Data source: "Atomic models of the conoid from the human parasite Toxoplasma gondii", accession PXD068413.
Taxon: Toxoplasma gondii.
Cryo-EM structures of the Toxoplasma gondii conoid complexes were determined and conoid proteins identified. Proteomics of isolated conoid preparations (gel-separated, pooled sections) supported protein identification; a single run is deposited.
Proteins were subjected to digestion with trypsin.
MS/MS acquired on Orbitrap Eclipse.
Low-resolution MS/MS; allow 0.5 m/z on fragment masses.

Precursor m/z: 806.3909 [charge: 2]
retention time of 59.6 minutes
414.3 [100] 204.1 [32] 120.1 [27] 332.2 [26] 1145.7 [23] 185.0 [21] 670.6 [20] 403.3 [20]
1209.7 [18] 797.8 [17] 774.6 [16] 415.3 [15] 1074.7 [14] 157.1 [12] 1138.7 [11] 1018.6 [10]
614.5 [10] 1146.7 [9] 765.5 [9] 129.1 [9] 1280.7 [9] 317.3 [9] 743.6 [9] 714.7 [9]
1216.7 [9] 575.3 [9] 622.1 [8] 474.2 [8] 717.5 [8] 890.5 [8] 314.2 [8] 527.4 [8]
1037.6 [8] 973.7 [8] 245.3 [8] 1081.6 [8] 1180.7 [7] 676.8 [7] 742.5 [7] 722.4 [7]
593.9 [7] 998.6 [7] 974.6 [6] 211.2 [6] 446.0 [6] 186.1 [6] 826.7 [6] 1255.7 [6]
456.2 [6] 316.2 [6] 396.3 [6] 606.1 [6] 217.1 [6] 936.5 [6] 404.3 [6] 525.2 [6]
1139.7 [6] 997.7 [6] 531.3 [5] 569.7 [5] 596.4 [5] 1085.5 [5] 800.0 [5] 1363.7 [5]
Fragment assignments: 120.1 imm F | 129.1 y1-H2O | 157.1 a2 | 185.0 b2 | 204.1 y2 | 314.2 b3-H2O | 317.3 y3 | 332.2 b3 | 396.3 y4-H2O | 403.3 b4 | 404.3 b4 M+1 | 414.3 y4 | 415.3 y4 M+1 | 446.0 y8(2+) | 456.2 b5-H2O | 474.2 b5 | 527.4 y5 | 575.3 b6 | 614.5 y6 | 714.7 y13(2+) | 722.4 b7 | 743.6 y7 | 890.5 y8 | 1037.6 y9 | 1085.5 b10 | 1138.7 y10 | 1139.7 y10 M+1 | 1180.7 b11-H2O | 1209.7 y11 | 1280.7 y12
Peptide candidates:
1. SPFAATM(+15.99)M(+15.99)ESLPLGK 99%
Elemental formula: C70H114N16O23S2; Precursor mass error: -0.7 ppm; Share of listed intensity explained: 60%; Bonds covered: 12 of 14; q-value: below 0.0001; Organism: Toxoplasma gondii; Residues the ladder does not order: S1-P2, G14-K15